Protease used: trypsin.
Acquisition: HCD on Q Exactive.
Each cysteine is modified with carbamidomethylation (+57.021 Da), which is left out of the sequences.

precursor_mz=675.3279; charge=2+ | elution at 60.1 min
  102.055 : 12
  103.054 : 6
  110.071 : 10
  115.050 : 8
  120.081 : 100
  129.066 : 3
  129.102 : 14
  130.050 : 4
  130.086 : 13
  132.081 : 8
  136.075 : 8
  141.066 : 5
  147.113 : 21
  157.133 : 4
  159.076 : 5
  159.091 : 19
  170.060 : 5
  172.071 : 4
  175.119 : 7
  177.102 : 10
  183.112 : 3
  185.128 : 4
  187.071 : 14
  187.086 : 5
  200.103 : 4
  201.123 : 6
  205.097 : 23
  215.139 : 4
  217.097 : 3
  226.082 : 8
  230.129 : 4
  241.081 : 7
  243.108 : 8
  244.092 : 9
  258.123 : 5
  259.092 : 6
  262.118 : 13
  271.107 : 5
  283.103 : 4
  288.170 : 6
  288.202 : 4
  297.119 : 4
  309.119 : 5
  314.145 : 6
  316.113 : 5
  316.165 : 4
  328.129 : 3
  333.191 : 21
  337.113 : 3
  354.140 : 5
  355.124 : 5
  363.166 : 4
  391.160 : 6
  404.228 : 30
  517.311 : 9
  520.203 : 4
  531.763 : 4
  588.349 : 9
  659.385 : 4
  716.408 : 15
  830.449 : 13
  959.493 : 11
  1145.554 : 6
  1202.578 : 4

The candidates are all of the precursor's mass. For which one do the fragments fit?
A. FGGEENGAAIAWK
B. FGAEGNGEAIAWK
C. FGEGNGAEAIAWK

A

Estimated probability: 99%
Matched peaks:
| m/z | ion |
|---|---|
| 147.11 | y1 |
| 333.19 | y2 |
| 404.23 | y3 |
| 517.31 | y4 |
| 588.35 | y5 |
| 659.39 | y6 |
| 716.41 | y7 |
| 830.45 | y8 |
| 959.49 | y9 |
| 1145.55 | y11 |
| 1202.58 | y12 |
| 205.10 | b2 |
| 262.12 | b3 |
| 391.16 | b4 |
| 520.20 | b5 |
| 129.10 | y1-H2O |
| 130.09 | y1-NH3 |
| 316.17 | y2-NH3 |
| 187.09 | b2-H2O |
| 177.10 | a2 |
| 363.17 | a4 |
| 115.05 | internal GG |
| 129.07 | internal GA |
| 157.13 | internal AI-CO |
| 159.08 | internal GE-CO |
| 172.07 | internal NG |
| 185.13 | internal AI |
| 187.07 | internal GE |
| 200.10 | internal GAA |
| 226.08 | internal EN-H2O |
| 230.13 | internal AW-CO |
| 241.08 | internal EE-H2O |
| 243.11 | internal NGA |
| 244.09 | internal EN |
| 258.12 | internal AW |
| 259.09 | internal EE |
| 314.15 | internal NGAA |
| 316.11 | internal GEE |
| 102.06 | immonium E |
| 120.08 | immonium F |
| 159.09 | immonium W |